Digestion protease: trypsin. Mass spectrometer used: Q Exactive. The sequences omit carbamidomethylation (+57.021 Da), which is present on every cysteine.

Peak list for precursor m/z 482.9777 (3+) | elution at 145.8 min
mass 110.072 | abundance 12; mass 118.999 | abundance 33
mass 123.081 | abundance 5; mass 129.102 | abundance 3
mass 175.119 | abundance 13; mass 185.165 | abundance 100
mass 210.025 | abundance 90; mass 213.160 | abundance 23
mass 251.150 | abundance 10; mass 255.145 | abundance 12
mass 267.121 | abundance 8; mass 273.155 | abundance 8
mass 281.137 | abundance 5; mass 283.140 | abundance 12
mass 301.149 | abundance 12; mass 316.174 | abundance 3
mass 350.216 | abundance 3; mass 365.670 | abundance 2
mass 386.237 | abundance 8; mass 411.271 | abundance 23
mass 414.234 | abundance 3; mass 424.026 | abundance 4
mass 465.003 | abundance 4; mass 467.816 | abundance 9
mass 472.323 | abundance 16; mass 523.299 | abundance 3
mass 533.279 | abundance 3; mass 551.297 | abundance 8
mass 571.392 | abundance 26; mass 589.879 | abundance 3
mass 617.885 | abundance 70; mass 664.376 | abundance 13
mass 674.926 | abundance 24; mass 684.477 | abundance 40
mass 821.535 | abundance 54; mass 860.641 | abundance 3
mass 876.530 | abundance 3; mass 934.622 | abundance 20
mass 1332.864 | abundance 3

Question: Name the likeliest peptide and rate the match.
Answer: VLGGSVLHLVLALR
How sure: very strong, 99%

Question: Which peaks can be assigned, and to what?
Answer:
m/z 110.072: immonium H
m/z 175.119: y(1)
m/z 185.165: a(2)
m/z 213.160: b(2)
m/z 251.150: int. LH
m/z 301.149: int. GGSV
m/z 350.216: int. VLH
m/z 386.237: a(5)
m/z 411.271: y(7)^2+
m/z 414.234: b(5)
m/z 467.816: y(8)^2+
m/z 472.323: y(4)
m/z 571.392: y(5)
m/z 617.885: y(12)^2+
m/z 684.477: y(6)
m/z 821.535: y(7)
m/z 876.530: b(9)
m/z 934.622: y(8)

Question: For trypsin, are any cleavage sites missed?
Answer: The peptide contains none.

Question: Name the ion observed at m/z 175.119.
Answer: m/z 175.119: y(1), the last residue (R), charge 1+.